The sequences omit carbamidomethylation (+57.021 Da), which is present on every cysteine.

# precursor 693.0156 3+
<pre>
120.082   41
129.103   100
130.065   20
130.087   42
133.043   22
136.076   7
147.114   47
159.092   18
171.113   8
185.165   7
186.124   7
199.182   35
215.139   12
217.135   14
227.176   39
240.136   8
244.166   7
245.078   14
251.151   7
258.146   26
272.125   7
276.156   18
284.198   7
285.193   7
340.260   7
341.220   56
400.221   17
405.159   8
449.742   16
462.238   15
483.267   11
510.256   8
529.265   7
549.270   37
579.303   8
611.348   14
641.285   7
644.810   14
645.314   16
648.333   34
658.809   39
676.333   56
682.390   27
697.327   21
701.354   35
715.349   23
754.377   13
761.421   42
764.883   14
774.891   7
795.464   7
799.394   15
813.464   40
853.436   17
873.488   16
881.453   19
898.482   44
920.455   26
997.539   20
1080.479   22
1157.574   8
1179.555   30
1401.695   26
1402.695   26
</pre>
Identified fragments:
120.08: imm. F
129.10: y1-H2O
130.09: y1-NH3
133.04: imm. C(cam)
147.11: y1
159.09: imm. W
186.12: b2
245.08: int. DE
251.15: int. HL
258.15: y2-H2O
272.13: int. GVD
276.16: y2
285.19: b3
400.22: b4
405.16: int. PFC
449.74: y7++
462.24: y3
529.27: b5
549.27: y4
579.30: y9++
641.29: int. PFCVH
648.33: y5
658.81: b11++
676.33: b6
701.35: y11++
715.35: b12++
754.38: int. PFCVHL
761.42: y6
764.88: b13++
774.89: y12++
799.39: b14-H2O++
881.45: y7-NH3
898.48: y7
920.46: b8
997.54: y8
1080.48: b9
1157.57: y9
1179.56: b10
1401.70: y11
1402.70: y11 13C
Proposed peptides:
1) KGVDEFPFCVHLVSWEK (confidence 99%)
PTMs: only the fixed ones | Formula: C97H141N23O26S | Calculated mass: 2076.0139 Da | Error: +5.3 ppm | Intensity explained: 70% | Neutral mass: 2076.025 Da

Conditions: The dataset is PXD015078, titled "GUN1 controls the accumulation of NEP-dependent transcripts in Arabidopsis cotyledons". Taxonomy: Arabidopsis thaliana. Sample conditions: strain: Col-0; genotype: wild type; material: seedlings (cotyledons); treatment: none (no lincomycin); time: 6 days after sowing; extract: soluble protein fraction. Proteins were subjected to digestion with trypsin. MS used: Q Exactive.